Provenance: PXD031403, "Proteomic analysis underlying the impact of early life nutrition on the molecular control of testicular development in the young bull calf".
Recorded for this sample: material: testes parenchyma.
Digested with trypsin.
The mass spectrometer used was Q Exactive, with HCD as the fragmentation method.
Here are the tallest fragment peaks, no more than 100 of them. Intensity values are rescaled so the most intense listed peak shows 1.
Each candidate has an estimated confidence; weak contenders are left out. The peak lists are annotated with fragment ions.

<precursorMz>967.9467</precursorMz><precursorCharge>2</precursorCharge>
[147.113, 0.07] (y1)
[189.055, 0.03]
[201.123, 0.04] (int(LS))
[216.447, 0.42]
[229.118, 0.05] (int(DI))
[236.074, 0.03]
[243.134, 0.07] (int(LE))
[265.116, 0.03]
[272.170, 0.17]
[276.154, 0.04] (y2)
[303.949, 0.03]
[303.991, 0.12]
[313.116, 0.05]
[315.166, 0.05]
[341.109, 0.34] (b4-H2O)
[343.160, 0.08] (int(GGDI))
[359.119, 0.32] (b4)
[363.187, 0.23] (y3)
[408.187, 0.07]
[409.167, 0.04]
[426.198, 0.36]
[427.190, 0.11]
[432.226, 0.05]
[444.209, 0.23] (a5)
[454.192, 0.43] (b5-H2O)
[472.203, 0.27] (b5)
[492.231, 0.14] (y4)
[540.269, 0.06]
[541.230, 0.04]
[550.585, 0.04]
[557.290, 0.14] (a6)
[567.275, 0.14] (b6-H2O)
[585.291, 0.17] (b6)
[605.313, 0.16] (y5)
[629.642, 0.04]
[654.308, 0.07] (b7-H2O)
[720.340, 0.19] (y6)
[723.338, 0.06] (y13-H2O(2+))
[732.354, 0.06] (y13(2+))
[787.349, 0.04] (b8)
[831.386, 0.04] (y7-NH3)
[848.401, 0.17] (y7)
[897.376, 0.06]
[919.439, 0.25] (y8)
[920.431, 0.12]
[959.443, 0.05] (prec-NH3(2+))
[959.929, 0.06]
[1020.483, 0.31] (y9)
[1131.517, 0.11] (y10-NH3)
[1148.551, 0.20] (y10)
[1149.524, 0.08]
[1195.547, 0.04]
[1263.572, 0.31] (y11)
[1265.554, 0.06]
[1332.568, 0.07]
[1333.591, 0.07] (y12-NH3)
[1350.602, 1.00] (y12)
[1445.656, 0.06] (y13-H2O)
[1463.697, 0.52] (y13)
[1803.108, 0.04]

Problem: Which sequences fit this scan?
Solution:
1. EGGDILSDQTAQDLESEK, 0.99

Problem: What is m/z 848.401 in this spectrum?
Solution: m/z 848.401, ion y7, the last 7 residues (QDLESEK), charge 1+.

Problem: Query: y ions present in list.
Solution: y1, y2, y3, y4, y5, y6, y7, y8, y9, y10, y11, y12 and y13.

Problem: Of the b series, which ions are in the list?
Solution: b4, b5, b6 and b8.

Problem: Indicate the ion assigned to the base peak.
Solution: The peak at m/z 1350.602 comes from y12, that is, the last 12 residues (SDQTAQDLESEK), charge 1+.